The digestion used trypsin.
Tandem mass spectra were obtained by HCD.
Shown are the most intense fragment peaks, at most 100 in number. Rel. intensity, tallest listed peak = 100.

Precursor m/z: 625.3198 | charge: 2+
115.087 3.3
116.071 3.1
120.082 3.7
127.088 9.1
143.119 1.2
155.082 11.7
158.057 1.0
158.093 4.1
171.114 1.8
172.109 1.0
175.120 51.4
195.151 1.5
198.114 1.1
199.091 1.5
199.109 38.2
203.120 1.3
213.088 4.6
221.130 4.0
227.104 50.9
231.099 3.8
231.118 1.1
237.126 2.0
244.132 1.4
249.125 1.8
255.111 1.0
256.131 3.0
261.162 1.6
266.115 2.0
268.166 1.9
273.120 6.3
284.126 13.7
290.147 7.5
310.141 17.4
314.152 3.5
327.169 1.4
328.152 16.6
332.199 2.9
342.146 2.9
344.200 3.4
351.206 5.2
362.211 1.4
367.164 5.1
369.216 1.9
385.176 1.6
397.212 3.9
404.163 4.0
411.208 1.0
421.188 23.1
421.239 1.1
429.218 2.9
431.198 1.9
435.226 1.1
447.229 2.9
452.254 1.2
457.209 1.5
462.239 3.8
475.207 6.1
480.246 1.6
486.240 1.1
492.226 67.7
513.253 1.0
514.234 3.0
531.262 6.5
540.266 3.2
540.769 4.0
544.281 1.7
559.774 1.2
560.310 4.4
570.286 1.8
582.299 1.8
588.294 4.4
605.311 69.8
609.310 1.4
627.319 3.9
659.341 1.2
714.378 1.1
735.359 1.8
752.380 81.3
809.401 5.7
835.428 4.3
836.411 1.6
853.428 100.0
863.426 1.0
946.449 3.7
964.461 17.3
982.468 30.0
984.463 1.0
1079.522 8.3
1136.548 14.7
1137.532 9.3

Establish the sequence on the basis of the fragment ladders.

The precursor at m/z 625.3198 with charge 2+ has a neutral mass of 1248.625 Da.

y ions: C-terminus first, starting mass water plus a proton (19.018):
y1 175.120: +156.102 = R
y2 290.147: +115.027 = D
y3 421.188: +131.041 = M
y4 492.226: +71.038 = A
y5 605.311: +113.085 = L/I
y6 752.380: +147.069 = F
y7 853.428: +101.048 = T
y8 982.468: +129.040 = E
y9 1079.522: +97.054 = P
y10 1136.548: +57.026 = G
Whole peptide (MH+) minus the last y ion: 113.08 = L/I

b series, N-terminal residue first, counted from a proton (1.007):
b2 171.114: +170.107 = a gap that could be A + V, or G + L/I
b3 268.166: +97.052 = P
b4 397.212: +129.046 = E

The matched peptide reads LGPETFLAMDR and has a calculated mass of 1248.617 Da. These steps cannot tell L from I.

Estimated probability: 0.99
Explained peaks: y(1) = 175.12, y(2) = 290.15, y(3) = 421.19, y(4) = 492.23, y(5) = 605.31, y(6) = 752.38, y(7) = 853.43, y(8) = 982.47, y(9) = 1079.52, y(9)++ = 540.27, y(10) = 1136.55, b(2) = 171.11, b(3) = 268.17, b(4) = 397.21, y(1)-NH3 = 158.09, y(2)-NH3 = 273.12, y(3)-NH3 = 404.16, y(6)-NH3 = 735.36, y(8)-H2O = 964.46, y(9)-H2O++ = 531.26, y(10)-H2O++ = 559.77, b(5)-H2O = 480.25, b(6)-H2O = 627.32, a(2) = 143.12, a(4) = 369.22, internal GP-CO = 127.09, internal GP = 155.08, internal PE-CO = 199.11, internal ET-H2O = 213.09, internal TF-CO = 221.13, internal PE = 227.10, internal ET = 231.10, internal TF = 249.13, internal FL = 261.16, internal GPE-H2O = 266.12, internal GPE = 284.13, internal PET-H2O = 310.14, internal PET = 328.15, internal FLA = 332.20, internal TFL-H2O = 344.20, internal TFL = 362.21, internal GPET = 385.18, internal LAMD = 431.20, internal PETFLA = 659.34, immonium F = 120.08, y(9)++ M+1 = 540.77